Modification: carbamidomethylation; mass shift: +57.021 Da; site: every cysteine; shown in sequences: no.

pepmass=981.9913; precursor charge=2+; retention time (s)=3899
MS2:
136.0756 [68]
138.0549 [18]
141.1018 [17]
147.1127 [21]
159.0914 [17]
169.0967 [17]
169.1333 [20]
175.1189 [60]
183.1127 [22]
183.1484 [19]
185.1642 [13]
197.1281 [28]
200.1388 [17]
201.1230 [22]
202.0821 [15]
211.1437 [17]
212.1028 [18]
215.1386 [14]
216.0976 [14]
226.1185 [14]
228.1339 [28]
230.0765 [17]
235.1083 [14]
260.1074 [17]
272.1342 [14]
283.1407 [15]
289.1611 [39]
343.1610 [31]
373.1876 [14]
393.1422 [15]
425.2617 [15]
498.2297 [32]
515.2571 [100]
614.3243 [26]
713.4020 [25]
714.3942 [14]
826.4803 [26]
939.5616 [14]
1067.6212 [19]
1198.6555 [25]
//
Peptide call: INDYCVMQLIVVPENR
Reliability: 50%
Could also be: LNDYCVMQLIVVPENR 50%
Assigned peaks under the best match:
136.0756,imm(Y)
169.1333,int VP-CO
175.1189,y1
197.1281,int VP
200.1388,a2
202.0821,int ND-CO
228.1339,b2
230.0765,int ND
260.1074,int CV
272.1342,y2-NH3
289.1611,y2
343.1610,b3
373.1876,int MQL
393.1422,int NDY
498.2297,y4-NH3
515.2571,y4
614.3243,y5
826.4803,y7
939.5616,y8
1067.6212,y9
1198.6555,y10

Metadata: Digest: trypsin. Fragmentation by HCD.